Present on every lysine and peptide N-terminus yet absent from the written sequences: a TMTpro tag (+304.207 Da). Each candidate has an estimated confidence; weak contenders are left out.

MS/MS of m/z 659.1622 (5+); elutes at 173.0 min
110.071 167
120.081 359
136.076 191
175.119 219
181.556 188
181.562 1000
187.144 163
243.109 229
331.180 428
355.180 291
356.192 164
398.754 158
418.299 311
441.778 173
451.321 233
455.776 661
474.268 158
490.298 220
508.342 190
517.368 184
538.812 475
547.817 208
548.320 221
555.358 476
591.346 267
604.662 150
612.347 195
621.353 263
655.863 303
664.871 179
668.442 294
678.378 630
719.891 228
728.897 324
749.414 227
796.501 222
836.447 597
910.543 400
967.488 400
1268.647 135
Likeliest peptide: LHIQNPSFSQINQLVSTIMSASTTTLR
Match confidence: 99%
Other candidates: none in contention
Backbone bonds with an ion: 17 of 26; Measured neutral mass: 3290.775 Da
Identified fragments: b5(2+) at 455.776, y6 at 678.378, y8 at 836.447, b2 at 555.358, b7-H2O(2+) at 538.812, y6-NH3(2+) at 331.180, y9 at 967.488, b5 at 910.543, immonium F at 120.081, b10(2+) at 728.897, b1 at 418.299, b9-H2O(2+) at 655.863, b3 at 668.442, y5 at 591.346, b8(2+) at 621.353, int. QN at 243.109, b10-H2O(2+) at 719.891, y7 at 749.414, b4 at 796.501, b7(2+) 13C at 548.320, y4 at 490.298, y1 at 175.119, b7(2+) at 547.817, b8-H2O(2+) at 612.347, b9(2+) at 664.871, immonium H at 110.071, int. IQN at 356.192, b4(2+) at 398.754, y12 at 1268.647

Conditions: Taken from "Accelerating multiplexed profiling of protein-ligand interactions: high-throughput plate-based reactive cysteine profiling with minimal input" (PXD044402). Sample: Homo sapiens. The study develops a plate-based, low-input, 18-plex TMT reactive cysteine profiling platform and uses it to screen electrophile libraries and covalent drugs for cysteine engagement in native human cell proteomes. Compound-treated lysates are labelled with a desthiobiotin iodoacetamide probe, multiplexed with TMT, enriched on streptavidin and analysed by LC-MS/MS. Conditions of this sample: strain: HEK293T; material: cell lysate; extract: DBIA-labelled cysteine peptides, streptavidin enrichment. Proteins were digested with trypsin. Peptides were fragmented with HCD and the spectra were recorded on Orbitrap Eclipse.